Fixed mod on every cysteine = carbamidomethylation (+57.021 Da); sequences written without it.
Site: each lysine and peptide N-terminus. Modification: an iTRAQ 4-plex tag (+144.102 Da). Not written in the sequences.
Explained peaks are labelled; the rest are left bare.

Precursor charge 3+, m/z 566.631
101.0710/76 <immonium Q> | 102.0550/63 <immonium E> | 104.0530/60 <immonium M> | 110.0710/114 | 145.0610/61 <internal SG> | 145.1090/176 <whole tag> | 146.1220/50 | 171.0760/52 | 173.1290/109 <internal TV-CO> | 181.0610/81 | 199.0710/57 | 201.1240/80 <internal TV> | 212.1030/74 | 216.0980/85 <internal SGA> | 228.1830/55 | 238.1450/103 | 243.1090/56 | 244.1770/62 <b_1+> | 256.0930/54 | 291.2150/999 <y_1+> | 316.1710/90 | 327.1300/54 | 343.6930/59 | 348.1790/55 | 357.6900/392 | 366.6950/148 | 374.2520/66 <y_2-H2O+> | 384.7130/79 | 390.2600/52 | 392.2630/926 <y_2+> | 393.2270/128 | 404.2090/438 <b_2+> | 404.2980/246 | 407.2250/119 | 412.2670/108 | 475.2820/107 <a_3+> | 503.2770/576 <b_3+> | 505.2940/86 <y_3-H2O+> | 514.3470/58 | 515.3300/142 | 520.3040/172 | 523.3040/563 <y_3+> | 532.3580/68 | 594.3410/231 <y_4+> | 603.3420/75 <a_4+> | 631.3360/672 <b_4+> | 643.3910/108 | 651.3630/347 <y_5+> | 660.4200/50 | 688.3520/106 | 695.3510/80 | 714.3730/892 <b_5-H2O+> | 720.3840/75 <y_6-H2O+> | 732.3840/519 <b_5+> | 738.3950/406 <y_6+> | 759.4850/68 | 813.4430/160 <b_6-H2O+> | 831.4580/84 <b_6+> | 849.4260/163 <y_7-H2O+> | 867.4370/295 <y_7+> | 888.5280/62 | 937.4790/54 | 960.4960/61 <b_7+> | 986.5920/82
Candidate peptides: {"VCVQTVESGAMTK": "almost certain"}
Modifications: only the fixed ones
Formula: C65[13C]6H124N18[15N]2O23S2
Bonds covered: 12 of 12
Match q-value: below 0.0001
Neutral mass: 1696.871 Da

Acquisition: Sample from Mus musculus. Sample conditions: material: sperm; itraq mix: Cmtm4 knockout and wild type. The proteins were cleaved with trypsin. Mass spectrometer used: Q Exactive.